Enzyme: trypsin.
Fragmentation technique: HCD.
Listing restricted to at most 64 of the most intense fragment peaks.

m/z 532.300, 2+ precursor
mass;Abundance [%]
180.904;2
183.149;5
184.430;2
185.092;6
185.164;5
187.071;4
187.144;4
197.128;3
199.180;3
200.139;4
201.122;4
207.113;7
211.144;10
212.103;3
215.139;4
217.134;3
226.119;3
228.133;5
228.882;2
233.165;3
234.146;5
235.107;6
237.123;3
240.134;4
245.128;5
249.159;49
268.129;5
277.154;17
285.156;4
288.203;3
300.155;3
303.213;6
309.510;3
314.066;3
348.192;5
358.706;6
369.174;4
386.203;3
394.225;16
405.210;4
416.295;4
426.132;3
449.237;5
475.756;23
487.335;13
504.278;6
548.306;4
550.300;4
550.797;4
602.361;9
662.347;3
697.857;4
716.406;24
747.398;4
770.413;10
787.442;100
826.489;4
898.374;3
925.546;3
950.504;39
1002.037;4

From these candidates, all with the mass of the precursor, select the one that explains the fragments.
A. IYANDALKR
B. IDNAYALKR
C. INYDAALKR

A (IYANDALKR).

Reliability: 99%
Assignments: y7 (787.44); a2 (249.16); y8 (950.50); y6 (716.41); y8++ (475.76); b2 (277.15); y7++ (394.23); y4 (487.34); y7-NH3 (770.41); y5 (602.36); internal-YA-CO (207.11); y2 (303.21); internal-YA (235.11); y6++ (358.71); b3 (348.19); internal-DA (187.07); y3 (416.30); internal-DAL (300.16)